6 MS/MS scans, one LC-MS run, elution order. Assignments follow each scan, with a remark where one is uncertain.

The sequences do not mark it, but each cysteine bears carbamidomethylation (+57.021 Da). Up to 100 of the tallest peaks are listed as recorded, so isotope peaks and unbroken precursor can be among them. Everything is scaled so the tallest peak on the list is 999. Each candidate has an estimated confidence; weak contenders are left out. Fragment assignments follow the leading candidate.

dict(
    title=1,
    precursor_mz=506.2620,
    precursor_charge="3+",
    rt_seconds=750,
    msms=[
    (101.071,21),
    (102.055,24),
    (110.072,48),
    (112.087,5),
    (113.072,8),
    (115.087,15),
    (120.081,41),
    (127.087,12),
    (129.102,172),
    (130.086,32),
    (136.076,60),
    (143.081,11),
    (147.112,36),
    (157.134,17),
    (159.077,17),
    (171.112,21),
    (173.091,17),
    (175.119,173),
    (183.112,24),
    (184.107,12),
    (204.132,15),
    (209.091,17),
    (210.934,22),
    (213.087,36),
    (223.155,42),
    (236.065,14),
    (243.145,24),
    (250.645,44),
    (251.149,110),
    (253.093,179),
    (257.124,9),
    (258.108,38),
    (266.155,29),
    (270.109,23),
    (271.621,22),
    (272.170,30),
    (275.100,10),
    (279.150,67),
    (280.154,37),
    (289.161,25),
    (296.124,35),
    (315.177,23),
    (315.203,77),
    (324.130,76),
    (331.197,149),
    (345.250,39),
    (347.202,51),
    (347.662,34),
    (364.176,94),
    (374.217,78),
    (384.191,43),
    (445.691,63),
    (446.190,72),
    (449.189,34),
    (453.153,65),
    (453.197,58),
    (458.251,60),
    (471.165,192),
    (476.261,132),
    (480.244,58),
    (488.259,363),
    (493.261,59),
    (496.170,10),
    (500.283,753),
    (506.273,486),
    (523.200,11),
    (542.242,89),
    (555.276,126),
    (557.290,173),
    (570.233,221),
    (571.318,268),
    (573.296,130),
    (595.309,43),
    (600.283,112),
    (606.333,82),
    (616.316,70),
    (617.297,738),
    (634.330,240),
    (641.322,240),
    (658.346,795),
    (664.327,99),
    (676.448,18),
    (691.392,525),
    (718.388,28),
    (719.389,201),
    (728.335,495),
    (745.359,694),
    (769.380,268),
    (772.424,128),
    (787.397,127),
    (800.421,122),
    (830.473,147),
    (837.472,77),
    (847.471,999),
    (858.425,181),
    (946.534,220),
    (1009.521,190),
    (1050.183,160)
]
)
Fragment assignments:
mz,ion
175.119,y1 +R
374.217,y3 +AQ
488.259,y4 +N
617.297,y5 +E
745.359,y6 +Q
243.145,b2 +NK
772.424,b7
600.283,y5-NH3
728.335,y6-NH3
364.176,y6-H2O²⁺
113.072,b2-H2O²⁺
555.276,b5-NH3
641.322,b6-H2O
101.071,imm Q
102.055,imm E
112.087,imm R-NH3
Suggested sequence: NKSLESLQENAQR
Confidence in the match: 85%

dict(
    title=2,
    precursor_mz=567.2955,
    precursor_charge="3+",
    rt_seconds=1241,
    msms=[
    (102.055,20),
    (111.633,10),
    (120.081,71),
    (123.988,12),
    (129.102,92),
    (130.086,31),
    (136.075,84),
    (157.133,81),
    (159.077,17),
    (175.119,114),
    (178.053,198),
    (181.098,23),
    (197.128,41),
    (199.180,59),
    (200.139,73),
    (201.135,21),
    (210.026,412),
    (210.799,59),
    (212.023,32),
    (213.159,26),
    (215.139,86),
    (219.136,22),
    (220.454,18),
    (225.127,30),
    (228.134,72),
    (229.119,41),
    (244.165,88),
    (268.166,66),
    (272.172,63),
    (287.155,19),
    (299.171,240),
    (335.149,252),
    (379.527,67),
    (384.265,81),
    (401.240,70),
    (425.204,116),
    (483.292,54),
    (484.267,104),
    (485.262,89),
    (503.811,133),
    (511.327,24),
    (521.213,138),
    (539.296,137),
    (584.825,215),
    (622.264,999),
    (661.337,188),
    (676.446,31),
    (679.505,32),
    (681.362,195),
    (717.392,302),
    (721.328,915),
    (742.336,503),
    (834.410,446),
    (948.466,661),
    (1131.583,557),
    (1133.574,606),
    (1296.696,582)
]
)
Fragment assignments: none
Suggested sequence: no peptide assigned
Several fragments fit a peptide of similar m/z: ALNLVTADCR, charge 2, m/z 566.79; its peaks: y1 175.119, b3 299.171, y2 335.149, b5 511.327, y4 521.213, y5 622.264, y6 721.328, y7 834.410

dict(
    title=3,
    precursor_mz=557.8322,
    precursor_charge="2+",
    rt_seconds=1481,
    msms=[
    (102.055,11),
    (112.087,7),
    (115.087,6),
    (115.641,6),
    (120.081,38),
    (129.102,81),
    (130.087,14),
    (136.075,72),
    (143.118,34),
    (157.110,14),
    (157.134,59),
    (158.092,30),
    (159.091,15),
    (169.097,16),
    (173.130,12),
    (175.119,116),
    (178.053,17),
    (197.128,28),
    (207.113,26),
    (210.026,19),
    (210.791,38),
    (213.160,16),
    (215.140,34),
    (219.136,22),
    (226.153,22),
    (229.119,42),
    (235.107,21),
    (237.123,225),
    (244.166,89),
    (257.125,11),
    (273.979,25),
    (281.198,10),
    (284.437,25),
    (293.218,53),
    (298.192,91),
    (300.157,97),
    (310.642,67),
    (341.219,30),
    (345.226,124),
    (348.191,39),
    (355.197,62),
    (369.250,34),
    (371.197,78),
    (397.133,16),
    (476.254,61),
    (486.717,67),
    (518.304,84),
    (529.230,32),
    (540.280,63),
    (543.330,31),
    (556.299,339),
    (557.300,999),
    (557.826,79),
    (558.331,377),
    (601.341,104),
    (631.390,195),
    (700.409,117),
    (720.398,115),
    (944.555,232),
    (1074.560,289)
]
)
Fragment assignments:
mz,ion
518.304,y4
631.390,y5 +L
944.555,y8 +EAI
300.157,b3 +GLE
371.197,b4 +A
129.102,y1-H2O
130.087,y1-NH3
143.118,a2
102.055,imm E
112.087,imm R-NH3
Suggested sequence: GLEAILSQRK
Confidence in the match: 65%

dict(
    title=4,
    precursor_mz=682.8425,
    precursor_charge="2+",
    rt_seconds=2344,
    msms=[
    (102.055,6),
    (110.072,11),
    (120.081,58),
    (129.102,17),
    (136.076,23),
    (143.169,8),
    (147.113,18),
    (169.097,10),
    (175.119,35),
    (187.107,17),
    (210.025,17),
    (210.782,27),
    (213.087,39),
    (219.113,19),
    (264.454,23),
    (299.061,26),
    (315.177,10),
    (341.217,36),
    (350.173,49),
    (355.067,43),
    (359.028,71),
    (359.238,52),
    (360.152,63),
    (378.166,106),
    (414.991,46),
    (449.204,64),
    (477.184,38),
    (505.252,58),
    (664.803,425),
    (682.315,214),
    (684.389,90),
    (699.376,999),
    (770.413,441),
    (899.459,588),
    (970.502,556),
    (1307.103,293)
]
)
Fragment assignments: none
Suggested sequence: unknown

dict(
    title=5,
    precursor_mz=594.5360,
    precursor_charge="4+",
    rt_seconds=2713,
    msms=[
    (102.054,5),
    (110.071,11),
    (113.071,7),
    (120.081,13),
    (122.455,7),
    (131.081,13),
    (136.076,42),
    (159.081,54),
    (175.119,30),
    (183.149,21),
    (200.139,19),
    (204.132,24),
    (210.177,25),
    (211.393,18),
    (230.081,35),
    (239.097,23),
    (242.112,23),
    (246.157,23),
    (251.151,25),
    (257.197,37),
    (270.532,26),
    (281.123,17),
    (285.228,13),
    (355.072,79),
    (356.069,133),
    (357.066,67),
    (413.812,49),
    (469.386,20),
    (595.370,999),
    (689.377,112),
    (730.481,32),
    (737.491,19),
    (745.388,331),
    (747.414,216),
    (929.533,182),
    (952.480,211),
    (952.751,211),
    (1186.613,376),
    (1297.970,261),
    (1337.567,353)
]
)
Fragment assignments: none
Suggested sequence: unknown

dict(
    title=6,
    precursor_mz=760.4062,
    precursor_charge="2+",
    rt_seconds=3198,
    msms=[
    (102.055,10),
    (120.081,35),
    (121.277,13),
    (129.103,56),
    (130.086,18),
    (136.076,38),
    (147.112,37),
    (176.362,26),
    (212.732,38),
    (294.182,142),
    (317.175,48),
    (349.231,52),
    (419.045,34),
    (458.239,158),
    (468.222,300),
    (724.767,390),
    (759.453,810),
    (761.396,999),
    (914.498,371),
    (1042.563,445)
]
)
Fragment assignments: none
Suggested sequence: unidentified

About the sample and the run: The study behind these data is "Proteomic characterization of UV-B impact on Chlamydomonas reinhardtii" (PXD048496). Sample source (organism): Chlamydomonas reinhardtii. Sample conditions: material: cells, membrane-enriched pellet; treatment: control (UV-B blocked); time: 16 h; medium: High Salt Medium. Protease for the digest: trypsin. Instrument for these spectra: Q Exactive HF.